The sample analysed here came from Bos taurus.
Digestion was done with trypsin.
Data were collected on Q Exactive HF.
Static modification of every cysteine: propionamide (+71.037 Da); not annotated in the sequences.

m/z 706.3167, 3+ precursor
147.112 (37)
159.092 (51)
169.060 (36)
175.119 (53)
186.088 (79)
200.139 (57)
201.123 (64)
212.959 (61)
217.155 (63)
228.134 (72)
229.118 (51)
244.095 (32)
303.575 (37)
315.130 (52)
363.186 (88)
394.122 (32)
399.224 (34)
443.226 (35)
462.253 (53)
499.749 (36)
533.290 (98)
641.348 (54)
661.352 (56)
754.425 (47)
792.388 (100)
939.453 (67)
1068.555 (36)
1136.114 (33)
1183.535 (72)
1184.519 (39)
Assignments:
- 147.11: y1
- 169.06: b2-NH3
- 186.09: b2
- 201.12: VT internal
- 229.12: DL internal
- 315.13: b3
- 363.19: y3
- 394.12: YDD internal
- 462.25: y4
- 533.29: y5
- 661.35: y6
- 792.39: y7
- 939.45: y8
- 1183.54: y10
Candidate peptides: {"GQEYDDLLDEFMQAVTDK": 0.99}
Chemical formula: C91H137N21O35S
Precursor error: -1.1 ppm
Explained intensity: 54%
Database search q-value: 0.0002
Protein: Malic enzyme (ME3, A0AAA9S9H4)
Location: 253-270
Organism: Bos taurus
Precursor neutral mass: 2115.928 Da
Order not shown by the fragments: G1-Q2, Y4-L8, D9-E10, T16-D17